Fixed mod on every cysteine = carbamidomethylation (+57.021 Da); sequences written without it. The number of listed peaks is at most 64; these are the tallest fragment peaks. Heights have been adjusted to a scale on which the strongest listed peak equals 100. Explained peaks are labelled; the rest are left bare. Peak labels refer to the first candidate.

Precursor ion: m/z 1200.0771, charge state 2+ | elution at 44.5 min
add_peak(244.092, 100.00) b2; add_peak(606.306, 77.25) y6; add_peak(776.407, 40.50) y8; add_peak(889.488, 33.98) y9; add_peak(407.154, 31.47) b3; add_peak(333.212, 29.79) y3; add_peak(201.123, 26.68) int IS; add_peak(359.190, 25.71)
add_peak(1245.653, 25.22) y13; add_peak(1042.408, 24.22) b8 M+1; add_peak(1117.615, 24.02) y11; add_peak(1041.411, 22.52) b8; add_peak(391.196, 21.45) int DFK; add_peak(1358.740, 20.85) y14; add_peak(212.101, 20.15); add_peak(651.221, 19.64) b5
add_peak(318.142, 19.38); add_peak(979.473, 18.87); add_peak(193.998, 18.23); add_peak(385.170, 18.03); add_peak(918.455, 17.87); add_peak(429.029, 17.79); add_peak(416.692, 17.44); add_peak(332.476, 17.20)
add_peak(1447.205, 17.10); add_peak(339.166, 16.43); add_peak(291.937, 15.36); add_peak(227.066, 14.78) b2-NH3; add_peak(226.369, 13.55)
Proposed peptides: {"DQYEDFKDLGAEVIGISADSVK": 0.90}
Monoisotopic mass: 2398.1540 Da; Share of listed intensity explained: 67%; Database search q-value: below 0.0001; Protein: thioredoxin-dependent peroxiredoxin (Fjoh_0267, A5FNA8); Precursor neutral mass: 2398.140 Da

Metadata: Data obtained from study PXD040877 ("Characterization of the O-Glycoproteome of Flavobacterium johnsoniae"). The sample was sourced from Flavobacterium johnsoniae UW101. Recorded for this sample: strain: UW101; material: soluble fraction; extract: SDS-PAGE gel bands, trypsin digest. Digestion protease: trypsin. MS/MS acquired on Orbitrap Fusion Lumos.